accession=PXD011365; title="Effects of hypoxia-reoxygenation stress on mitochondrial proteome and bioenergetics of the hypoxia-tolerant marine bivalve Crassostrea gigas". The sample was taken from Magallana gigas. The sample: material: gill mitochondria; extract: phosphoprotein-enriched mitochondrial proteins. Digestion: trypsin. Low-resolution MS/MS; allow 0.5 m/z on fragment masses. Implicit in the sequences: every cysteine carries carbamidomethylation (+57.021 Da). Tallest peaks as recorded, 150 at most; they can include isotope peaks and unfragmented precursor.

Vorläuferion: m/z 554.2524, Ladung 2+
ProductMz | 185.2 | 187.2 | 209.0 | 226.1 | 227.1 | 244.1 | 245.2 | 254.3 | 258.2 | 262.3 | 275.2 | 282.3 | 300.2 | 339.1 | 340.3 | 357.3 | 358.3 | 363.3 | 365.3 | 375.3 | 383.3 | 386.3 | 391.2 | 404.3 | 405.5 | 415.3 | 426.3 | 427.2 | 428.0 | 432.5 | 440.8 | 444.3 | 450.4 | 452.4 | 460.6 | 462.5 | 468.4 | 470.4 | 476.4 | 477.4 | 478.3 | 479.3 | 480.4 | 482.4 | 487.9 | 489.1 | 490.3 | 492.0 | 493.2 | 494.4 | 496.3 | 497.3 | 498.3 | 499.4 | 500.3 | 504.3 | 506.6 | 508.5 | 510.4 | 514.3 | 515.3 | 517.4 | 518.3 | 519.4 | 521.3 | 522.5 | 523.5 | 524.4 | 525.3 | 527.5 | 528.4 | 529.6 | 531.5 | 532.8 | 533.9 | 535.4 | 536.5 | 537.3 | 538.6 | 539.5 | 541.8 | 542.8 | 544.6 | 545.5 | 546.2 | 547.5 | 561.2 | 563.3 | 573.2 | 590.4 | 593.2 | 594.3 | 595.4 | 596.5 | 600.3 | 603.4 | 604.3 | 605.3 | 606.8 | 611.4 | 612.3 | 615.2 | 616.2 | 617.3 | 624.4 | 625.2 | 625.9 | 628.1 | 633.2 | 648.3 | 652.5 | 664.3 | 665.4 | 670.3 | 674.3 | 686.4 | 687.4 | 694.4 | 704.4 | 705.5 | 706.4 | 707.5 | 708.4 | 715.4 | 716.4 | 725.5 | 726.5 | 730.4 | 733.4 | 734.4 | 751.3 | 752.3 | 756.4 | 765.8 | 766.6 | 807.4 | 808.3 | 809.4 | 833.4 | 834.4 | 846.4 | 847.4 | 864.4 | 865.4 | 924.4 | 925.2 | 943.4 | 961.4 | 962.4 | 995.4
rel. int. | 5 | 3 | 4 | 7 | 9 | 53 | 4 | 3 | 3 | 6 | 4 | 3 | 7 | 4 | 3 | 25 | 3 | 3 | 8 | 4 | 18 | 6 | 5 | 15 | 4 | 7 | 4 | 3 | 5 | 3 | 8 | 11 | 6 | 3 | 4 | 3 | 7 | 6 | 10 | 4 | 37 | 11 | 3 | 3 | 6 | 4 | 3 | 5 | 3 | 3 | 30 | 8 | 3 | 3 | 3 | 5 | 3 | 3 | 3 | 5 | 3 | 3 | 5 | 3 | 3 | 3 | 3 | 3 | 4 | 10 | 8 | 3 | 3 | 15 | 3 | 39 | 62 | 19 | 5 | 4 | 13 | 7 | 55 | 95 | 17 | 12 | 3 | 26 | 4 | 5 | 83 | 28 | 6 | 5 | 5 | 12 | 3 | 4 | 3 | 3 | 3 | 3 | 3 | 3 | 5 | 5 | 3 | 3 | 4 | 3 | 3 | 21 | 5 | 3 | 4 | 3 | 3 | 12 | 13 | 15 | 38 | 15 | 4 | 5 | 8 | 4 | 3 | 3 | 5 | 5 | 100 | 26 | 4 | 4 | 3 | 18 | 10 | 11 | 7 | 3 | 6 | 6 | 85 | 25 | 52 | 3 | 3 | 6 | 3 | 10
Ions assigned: y6 at 751.3, prec-H2O++ at 545.5, y7 at 864.4, b2 at 244.1, y4 at 535.4, y6 13C at 752.3, b3 at 357.3, y7 13C at 865.4, y5 at 664.3, y3 at 404.3, b6 at 704.4, b4 at 444.3, b2-NH3 at 227.1, b2-H2O at 226.1, b7 at 833.4, b8 at 961.4, y5 13C at 665.4, b5 at 573.2, y3 13C at 405.5, y2 at 275.2, b6-H2O at 686.4, b8 13C at 962.4, b8-H2O at 943.4, b7 13C at 834.4, b3 13C at 358.3
ID: DQLSEMEQK
Est. probability: 99%
Formula: C44H74N12O19S
Intensity explained: 35%
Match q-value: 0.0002